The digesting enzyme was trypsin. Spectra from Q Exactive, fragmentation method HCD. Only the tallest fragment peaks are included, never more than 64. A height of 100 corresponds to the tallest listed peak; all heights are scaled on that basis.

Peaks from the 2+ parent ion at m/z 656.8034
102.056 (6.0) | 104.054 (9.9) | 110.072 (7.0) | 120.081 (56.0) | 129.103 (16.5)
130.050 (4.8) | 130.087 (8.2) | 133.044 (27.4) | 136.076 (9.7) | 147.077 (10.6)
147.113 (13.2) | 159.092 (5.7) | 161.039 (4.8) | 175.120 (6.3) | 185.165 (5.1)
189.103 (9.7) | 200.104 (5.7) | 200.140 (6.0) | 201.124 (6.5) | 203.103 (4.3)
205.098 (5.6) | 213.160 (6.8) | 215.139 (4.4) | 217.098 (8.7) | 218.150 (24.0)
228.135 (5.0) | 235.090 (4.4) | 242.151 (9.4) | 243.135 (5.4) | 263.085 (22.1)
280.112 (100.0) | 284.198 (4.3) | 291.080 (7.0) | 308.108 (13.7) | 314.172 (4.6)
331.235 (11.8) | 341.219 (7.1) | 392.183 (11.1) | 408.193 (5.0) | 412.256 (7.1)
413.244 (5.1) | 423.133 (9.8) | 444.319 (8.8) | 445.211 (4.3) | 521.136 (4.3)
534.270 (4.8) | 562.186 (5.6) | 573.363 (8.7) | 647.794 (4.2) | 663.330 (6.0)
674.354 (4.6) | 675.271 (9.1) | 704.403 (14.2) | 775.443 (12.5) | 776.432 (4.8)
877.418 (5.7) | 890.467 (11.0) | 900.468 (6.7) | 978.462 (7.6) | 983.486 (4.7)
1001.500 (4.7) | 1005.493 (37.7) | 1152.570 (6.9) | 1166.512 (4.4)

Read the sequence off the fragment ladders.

Since the precursor at m/z 656.8034 has charge 2+, its neutral mass is 1311.592 Da.

y series, C-terminal residue first, counted from water plus a proton (19.018):
y1 147.113: +128.095 = K
y2 218.150: +71.037 = A
y3 331.235: +113.085 = L/I
y4 444.319: +113.084 = L/I
y5 573.363: +129.044 = E
y6 704.403: +131.040 = M
y7 775.443: +71.040 = A
y8 890.467: +115.024 = D
y9 1005.493: +115.026 = D
y10 1152.570: +147.077 = F
Delta mass, final y ion to intact peptide (MH+): 160.03 = C(+57.02)

Start at 1.007 (a proton) and follow the b series from the N-terminus:
b2 308.108: +307.101 = a gap that fits C(+57.02) + F (order open)
b3 423.133: +115.025 = D

Match: C(+57.02)FDDAMELIAK, calculated mass 1311.584 Da. These steps cannot tell L from I.

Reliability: 99%
Peaks accounted for: 102.056 [immonium E] | 104.054 [immonium M] | 120.081 [immonium F] | 129.103 [y1-18] | 130.087 [y1-17] | 133.044 [a1] | 147.113 [y1] | 200.140 [y2-18] | 201.124 [y2-17] | 215.139 [internal-EL-28] | 218.150 [y2] | 243.135 [internal-EL] | 280.112 [a2] | 308.108 [b2] | 331.235 [y3] | 423.133 [b3] | 444.319 [y4] | 445.211 [internal-AMEL] | 573.363 [y5] | 647.794 [precursor-18^2] | 704.403 [y6] | 775.443 [y7] | 890.467 [y8] | 1005.493 [y9] | 1152.570 [y10]